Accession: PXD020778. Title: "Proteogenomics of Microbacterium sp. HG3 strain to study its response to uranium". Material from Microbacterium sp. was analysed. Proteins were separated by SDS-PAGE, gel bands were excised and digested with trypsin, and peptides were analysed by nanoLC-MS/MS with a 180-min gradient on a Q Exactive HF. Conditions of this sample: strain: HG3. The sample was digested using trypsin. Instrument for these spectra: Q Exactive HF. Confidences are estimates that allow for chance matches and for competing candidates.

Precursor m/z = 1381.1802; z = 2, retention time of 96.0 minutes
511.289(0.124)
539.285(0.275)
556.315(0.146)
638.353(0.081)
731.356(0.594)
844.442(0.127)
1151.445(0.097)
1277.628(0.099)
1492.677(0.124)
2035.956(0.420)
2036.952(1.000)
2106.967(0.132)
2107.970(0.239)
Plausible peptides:
- GITANVVAPGFIETDMTAELPEETQK | uncertain
Precursor neutral mass: 2760.346 Da
Assigned peaks: 539.285 -> b6-NH3 | 556.315 -> b6 | 638.353 -> b7-NH3 | 731.356 -> y6 | 844.442 -> y7 | 1492.677 -> y13 | 2035.956 -> y18 | 2036.952 -> y18 iso1 | 2106.967 -> y19 | 2107.970 -> y19 iso1